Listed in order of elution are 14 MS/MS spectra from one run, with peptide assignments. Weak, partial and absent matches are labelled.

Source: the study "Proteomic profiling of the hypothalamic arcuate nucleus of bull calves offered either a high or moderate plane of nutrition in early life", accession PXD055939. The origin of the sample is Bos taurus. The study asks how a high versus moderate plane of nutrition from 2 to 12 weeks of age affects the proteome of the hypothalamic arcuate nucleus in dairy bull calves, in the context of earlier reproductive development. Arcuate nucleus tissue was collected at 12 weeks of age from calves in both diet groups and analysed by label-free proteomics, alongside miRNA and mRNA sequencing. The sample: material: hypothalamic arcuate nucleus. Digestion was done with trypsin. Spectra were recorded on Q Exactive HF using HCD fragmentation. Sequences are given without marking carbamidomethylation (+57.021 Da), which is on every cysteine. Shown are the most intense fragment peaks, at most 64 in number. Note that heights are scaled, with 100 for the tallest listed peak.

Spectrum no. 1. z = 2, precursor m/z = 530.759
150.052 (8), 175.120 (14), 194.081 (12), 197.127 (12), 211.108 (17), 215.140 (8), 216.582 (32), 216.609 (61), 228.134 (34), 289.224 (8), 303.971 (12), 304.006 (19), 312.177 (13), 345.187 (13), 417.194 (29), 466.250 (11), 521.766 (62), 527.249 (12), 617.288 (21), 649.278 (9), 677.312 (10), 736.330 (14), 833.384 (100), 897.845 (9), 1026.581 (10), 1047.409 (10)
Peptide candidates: unassigned

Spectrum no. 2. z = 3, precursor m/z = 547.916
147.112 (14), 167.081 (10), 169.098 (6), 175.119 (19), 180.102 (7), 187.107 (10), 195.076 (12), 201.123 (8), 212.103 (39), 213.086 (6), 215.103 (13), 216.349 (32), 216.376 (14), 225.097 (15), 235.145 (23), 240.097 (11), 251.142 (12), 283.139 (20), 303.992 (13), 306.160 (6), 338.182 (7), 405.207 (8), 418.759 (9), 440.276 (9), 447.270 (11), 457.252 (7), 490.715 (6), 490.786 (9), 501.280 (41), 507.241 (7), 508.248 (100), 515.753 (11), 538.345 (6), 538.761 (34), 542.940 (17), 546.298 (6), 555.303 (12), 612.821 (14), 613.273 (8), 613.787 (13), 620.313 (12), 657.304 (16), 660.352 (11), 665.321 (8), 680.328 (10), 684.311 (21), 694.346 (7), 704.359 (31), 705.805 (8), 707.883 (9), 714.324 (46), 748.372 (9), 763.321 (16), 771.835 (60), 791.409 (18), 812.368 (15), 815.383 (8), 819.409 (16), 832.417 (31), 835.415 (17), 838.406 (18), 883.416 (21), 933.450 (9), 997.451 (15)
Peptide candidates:
1. VDNDENEHQLCLR (0.50)
2. other (0.50)
Matched peaks:
  175.119 y1
  657.304 y10(2+)
  714.324 y11(2+)
  771.835 y12(2+)
  215.103 b2
  405.207 y6-NH3(2+)
  705.805 y11-NH3(2+)
  763.321 y12-NH3(2+)
  187.107 a2

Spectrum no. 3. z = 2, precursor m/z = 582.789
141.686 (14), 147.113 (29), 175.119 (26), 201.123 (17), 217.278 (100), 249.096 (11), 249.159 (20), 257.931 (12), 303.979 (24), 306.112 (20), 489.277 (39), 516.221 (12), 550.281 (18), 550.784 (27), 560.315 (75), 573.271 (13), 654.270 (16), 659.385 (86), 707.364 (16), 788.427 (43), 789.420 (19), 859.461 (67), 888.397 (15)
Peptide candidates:
1. ASM(ox)AEVAGGLSR (0.98)
Monoisotopic mass: 1163.5605 Da
Share of listed intensity explained: 56%
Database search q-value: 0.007
Residues whose order the peaks leave open: A1-M3, G8-S11
Matched peaks:
  175.119 y1
  489.277 y5
  560.315 y6
  659.385 y7
  788.427 y8
  859.461 y9
  306.112 b3
  550.784 precursor-CH4SO(2+)
  201.123 int. LS

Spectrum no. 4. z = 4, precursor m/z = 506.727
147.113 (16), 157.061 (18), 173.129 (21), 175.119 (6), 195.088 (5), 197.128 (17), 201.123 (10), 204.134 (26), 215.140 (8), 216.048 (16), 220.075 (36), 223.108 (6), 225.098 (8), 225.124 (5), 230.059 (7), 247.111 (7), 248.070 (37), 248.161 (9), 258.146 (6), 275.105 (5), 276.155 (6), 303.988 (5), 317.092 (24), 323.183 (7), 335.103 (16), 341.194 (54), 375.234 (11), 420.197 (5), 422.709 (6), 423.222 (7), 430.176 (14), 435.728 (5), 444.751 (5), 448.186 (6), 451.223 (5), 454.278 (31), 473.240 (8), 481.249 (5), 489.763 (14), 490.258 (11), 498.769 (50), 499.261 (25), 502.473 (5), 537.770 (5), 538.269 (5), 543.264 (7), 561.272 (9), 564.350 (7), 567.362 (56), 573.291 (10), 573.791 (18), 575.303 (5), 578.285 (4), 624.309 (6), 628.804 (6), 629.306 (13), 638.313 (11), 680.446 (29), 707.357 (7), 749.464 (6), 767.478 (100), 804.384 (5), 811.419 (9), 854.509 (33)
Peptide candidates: none found

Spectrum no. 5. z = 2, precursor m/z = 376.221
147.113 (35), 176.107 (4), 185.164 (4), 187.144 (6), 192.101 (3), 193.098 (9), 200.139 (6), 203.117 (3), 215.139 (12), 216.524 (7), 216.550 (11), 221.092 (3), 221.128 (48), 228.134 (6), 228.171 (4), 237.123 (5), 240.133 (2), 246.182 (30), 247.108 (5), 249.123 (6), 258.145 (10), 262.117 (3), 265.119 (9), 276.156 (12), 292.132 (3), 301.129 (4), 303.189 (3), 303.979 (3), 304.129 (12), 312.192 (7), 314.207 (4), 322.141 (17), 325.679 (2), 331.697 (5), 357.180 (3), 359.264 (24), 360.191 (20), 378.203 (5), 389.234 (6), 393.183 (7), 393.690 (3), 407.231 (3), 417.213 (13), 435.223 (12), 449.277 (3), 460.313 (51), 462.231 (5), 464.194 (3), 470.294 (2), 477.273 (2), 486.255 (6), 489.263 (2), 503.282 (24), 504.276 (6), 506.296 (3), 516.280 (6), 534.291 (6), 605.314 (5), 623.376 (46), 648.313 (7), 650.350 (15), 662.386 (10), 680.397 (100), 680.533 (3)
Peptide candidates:
1. AGYTLVK (0.95)
Monoisotopic mass: 750.4276 Da
Share of listed intensity explained: 62%
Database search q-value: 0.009
Residues whose order the peaks leave open: none
Matched peaks:
  147.113 y1
  246.182 y2
  359.264 y3
  460.313 y4
  623.376 y5
  312.192 y5(2+)
  680.397 y6
  292.132 b3
  228.171 y2-H2O
  303.189 y5-H2O(2+)
  662.386 y6-H2O
  331.697 y6-H2O(2+)
  187.144 int. TL-CO
  193.098 int. GY-CO
  215.139 int. TL
  221.092 int. GY
  237.123 int. YT-CO
  247.108 int. YT-H2O
  265.119 int. YT
  304.129 int. GYT-H2O
  314.207 int. TLV
  322.141 int. GYT
  360.191 int. YTL-H2O
  378.203 int. YTL
  435.223 int. GYTL
  477.273 int. YTLV

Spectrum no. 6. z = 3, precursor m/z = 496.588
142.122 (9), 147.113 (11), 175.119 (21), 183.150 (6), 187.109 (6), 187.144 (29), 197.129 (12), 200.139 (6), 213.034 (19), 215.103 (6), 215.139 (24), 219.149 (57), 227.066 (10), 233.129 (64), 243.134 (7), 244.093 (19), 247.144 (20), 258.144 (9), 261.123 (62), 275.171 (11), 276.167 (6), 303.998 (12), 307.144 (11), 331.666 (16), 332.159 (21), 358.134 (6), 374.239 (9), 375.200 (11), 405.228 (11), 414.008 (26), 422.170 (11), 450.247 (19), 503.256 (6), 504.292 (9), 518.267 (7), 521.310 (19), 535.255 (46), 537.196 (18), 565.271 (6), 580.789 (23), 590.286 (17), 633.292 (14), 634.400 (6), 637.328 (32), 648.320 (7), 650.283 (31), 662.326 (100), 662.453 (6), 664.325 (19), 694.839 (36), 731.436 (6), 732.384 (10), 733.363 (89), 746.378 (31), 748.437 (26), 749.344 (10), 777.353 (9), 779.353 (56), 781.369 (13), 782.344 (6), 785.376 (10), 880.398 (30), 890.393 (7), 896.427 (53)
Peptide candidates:
1. ERLQEELSQAER (0.55)
2. other (0.45)
Matched peaks:
  175.119 y1
  375.200 y3
  503.256 y4
  590.286 y5
  785.376 b6
  648.320 b11-H2O(2+)

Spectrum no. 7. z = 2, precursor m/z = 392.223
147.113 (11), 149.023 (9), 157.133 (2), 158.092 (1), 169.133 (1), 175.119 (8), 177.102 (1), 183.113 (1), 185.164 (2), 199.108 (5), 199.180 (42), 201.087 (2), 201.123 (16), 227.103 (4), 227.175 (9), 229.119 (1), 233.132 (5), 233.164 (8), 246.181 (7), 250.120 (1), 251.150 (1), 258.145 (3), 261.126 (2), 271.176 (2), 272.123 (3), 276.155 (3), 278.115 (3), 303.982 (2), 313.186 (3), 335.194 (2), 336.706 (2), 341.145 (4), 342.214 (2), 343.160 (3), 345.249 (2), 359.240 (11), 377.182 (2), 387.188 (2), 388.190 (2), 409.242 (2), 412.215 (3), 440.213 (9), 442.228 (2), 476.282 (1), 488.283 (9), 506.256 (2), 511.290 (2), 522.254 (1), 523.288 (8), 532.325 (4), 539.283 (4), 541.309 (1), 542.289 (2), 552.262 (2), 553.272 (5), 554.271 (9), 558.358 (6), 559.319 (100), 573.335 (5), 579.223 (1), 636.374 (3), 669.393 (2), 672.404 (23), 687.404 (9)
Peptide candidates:
1. (pyro)-QLAEALR (0.85)
2. other (0.15)
Monoisotopic mass: 782.4287 Da
Share of listed intensity explained: 40%
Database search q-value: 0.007
Residues whose order the peaks leave open: A5-L6
Matched peaks:
  175.119 y1
  359.240 y3
  488.283 y4
  559.319 y5
  672.404 y6
  336.706 y6(2+)
  158.092 y1-NH3
  271.176 y2-NH3
  342.214 y3-NH3
  541.309 y5-H2O
  542.289 y5-NH3
  272.123 int. AEA

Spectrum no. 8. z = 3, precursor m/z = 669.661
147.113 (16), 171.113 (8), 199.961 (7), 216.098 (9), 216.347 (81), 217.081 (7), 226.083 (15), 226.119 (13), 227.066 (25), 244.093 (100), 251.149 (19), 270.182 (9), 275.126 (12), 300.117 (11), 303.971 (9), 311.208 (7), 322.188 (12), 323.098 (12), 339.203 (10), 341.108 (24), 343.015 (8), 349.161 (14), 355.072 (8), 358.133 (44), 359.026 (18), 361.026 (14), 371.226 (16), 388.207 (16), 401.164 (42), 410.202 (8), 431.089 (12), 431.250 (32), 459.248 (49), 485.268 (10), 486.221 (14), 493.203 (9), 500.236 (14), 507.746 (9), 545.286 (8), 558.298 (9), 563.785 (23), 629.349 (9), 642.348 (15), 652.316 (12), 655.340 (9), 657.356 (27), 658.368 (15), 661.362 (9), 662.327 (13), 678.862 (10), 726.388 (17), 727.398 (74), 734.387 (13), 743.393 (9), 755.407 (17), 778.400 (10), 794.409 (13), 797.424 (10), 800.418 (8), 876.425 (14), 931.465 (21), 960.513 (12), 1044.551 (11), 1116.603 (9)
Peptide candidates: no reliable match

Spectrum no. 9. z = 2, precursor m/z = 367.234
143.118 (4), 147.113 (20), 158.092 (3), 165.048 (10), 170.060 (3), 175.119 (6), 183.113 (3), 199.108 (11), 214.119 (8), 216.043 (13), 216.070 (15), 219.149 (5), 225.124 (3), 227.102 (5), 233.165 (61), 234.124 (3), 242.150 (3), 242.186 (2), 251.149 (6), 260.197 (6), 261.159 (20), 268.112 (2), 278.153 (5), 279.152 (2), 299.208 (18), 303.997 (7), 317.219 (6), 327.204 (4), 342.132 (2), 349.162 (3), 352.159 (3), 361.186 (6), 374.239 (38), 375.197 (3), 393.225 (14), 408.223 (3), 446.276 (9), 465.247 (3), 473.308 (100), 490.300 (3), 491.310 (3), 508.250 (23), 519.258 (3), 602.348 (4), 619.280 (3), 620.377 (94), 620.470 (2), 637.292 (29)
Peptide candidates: none found

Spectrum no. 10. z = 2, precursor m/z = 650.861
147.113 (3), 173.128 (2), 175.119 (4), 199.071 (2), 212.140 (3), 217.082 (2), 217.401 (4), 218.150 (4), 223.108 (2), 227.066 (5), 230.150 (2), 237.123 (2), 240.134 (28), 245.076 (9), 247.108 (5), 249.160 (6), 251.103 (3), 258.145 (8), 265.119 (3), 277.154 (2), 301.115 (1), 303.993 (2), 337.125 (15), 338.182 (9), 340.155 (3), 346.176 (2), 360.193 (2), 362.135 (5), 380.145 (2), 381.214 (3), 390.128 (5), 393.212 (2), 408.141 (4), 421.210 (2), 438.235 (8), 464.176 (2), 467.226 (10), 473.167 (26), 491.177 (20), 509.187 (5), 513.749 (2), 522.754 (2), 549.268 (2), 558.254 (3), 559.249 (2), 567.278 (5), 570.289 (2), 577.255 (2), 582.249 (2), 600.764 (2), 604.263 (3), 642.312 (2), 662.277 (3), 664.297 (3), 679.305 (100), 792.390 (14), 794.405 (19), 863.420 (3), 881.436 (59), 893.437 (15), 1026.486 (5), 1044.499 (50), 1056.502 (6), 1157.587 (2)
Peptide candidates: no confident match
Some peaks fit a peptide that may have been co-isolated: EDYTIPDEYR (2+), giving y1 175.119, b2 245.076, y2 338.182, b3 408.141, y3 467.226, b4 509.187, y4 582.249, y5 679.305, y6 792.390, y7 893.437, y8 1056.502

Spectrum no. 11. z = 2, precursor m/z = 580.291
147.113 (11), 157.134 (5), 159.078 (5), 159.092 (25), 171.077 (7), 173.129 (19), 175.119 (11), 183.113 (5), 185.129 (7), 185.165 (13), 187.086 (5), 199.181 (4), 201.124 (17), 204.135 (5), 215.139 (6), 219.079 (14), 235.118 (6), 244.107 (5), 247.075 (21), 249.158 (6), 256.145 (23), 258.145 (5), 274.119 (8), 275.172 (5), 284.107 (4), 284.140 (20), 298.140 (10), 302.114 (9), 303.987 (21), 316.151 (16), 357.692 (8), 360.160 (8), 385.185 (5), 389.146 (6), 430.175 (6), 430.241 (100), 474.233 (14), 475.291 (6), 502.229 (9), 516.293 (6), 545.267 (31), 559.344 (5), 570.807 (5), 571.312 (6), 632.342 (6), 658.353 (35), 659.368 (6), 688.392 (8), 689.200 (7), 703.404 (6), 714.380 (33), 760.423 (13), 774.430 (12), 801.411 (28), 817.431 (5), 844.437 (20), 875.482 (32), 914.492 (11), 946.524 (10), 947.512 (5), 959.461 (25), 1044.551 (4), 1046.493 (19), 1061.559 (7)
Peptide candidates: unassigned

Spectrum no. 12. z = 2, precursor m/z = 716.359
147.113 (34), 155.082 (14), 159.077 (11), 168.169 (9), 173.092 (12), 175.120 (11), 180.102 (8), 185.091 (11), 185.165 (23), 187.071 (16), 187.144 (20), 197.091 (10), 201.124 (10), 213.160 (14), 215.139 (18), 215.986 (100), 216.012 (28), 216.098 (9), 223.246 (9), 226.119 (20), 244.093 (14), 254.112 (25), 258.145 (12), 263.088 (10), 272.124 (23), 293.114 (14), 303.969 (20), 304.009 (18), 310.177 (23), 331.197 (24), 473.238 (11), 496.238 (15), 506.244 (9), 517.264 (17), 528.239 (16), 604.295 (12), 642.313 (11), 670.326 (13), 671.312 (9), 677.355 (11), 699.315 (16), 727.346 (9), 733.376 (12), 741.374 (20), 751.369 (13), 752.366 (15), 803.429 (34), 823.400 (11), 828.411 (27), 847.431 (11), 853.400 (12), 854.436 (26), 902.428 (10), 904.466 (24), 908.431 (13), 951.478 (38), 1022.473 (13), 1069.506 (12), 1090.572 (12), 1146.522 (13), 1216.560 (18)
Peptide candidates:
1. (ac)-ATGANATPLDFPSK (0.70)
2. other (0.30)
Matched peaks:
  147.113 y1
  331.197 y3
  803.429 y7
  272.124 b3
  528.239 b6
  197.091 b2-H2O
  254.112 b3-H2O

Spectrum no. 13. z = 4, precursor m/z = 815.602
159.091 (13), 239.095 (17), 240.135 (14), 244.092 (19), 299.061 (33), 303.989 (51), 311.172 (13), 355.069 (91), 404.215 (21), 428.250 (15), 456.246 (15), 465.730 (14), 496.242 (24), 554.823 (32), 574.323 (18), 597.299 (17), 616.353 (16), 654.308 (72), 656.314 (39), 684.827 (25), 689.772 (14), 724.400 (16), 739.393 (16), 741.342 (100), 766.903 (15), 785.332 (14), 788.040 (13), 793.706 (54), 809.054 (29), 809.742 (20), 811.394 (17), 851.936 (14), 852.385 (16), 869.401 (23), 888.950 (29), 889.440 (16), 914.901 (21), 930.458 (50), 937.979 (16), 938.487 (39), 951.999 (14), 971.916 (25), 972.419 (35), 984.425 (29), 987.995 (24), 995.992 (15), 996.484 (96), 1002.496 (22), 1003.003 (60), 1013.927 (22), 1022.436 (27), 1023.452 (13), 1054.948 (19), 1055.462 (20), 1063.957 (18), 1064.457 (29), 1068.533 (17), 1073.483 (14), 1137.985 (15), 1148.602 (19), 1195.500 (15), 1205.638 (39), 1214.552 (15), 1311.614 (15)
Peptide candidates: no confident match

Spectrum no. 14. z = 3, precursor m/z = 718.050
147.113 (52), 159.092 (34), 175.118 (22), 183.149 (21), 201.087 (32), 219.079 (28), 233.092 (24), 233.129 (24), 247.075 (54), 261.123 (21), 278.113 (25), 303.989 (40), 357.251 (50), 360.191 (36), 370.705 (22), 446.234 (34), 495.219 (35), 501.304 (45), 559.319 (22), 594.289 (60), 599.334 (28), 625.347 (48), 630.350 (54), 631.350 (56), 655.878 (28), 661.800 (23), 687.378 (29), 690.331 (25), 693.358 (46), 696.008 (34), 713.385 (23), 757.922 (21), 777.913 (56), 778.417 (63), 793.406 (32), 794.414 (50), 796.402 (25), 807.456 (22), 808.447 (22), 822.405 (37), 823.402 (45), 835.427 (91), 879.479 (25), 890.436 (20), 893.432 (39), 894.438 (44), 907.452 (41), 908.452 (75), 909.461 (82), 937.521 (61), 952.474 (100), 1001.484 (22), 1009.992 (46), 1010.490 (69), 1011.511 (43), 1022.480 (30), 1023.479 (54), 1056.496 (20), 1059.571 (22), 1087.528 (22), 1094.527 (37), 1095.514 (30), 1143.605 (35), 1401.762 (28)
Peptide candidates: no peptide assigned